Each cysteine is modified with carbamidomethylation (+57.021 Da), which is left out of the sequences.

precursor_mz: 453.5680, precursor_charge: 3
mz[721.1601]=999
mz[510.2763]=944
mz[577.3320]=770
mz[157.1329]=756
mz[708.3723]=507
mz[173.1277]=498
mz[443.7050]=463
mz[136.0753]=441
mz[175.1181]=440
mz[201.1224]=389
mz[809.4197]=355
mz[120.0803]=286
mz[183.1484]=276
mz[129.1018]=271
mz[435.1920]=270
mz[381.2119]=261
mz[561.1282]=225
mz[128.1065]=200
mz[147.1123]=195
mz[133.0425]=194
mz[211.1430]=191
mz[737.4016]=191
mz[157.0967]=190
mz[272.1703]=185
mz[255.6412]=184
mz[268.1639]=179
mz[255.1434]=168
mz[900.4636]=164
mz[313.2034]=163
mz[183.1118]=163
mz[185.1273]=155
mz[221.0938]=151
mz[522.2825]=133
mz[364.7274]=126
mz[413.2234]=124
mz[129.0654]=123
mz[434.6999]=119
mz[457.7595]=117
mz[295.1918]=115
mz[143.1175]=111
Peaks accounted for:
175.1181 → y1
413.2234 → y3
510.2763 → y4
255.6412 → y4(2+)
737.4016 → y6
900.4636 → y7
221.0938 → a2
136.0753 → Imm-Y
Possible sequences:
1) M[Oxidation]TPLYNLPTHR [0.99]
PTMs: oxidation on M1 | Explained intensity: 22% | Cleavages seen: 5 of 10 | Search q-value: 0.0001 | Order not shown by the fragments: M1-L4, N6-L7, T9-H10

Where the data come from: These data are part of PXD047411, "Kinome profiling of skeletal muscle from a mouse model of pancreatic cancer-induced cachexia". The material is from Mus musculus. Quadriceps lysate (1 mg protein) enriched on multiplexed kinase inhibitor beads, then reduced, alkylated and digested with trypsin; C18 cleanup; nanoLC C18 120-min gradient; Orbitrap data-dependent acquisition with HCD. Peptides were generated by digestion with trypsin. Which instrument and fragmentation? Q Exactive HF and HCD.